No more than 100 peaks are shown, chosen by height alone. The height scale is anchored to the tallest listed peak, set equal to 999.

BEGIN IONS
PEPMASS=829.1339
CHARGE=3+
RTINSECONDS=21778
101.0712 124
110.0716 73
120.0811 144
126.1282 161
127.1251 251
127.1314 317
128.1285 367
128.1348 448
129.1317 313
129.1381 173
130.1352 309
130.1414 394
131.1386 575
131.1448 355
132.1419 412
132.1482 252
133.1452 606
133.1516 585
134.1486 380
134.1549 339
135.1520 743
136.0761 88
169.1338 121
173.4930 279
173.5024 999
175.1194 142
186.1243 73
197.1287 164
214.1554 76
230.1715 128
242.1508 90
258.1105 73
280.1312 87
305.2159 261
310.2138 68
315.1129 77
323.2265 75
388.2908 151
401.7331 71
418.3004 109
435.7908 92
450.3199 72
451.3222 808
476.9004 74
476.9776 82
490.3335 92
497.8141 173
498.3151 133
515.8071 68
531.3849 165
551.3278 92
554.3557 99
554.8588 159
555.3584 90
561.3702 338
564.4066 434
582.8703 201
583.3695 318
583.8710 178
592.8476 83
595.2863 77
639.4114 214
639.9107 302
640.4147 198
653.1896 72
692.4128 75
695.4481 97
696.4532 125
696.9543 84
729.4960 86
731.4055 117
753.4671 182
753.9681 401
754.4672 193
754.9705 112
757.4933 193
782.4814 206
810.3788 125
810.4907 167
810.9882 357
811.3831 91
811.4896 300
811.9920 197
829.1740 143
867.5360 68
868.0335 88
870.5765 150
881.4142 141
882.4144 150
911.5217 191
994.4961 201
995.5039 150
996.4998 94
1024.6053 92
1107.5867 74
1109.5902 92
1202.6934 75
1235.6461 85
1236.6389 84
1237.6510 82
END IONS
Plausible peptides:
  AGK[+304.2071]PVIC[+57.0215]ATQMLESMIK[+304.2071] (99%)
Modified residues: a TMTpro tag on K3, carbamidomethylation on C7 and a TMTpro tag on K17
Theoretical neutral mass: 2484.3763 Da
Mass error: +1.4 ppm
Explained intensity: 52%
Bond coverage: 12 of 16
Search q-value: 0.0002
Neutral mass: 2484.380 Da
Matched peaks: 451.3222 y1; 135.1520 reporter; 133.1452 reporter; 133.1516 reporter; 131.1386 reporter; 128.1348 reporter; 564.4066 y2; 132.1419 reporter; 130.1414 reporter; 134.1486 reporter; 128.1285 reporter; 131.1448 reporter; 134.1549 reporter; 561.3702 b3; 127.1314 reporter; 129.1317 reporter; 130.1352 reporter; 305.2159 whole tag; 132.1482 reporter; 127.1251 reporter; 782.4814 y4; 757.4933 b5; 911.5217 y5; 129.1381 reporter; 126.1282 reporter; 870.5765 b6; 101.0712 a2; 731.4055 b11++; 695.4481 y3; 1024.6053 y6; 551.3278 b8++; 435.7908 b6++; 729.4960 a5; 592.8476 b9-H2O++; 1202.6934 b9; 515.8071 b7++; 310.2138 internal-PVI

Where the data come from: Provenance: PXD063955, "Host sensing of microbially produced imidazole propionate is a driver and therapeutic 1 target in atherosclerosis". The sample originates from Mus musculus. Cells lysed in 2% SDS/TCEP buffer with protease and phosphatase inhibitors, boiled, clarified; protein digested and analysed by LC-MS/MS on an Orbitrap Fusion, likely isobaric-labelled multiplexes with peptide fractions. The enzyme used for digestion was trypsin. Acquired on Orbitrap Fusion with HCD.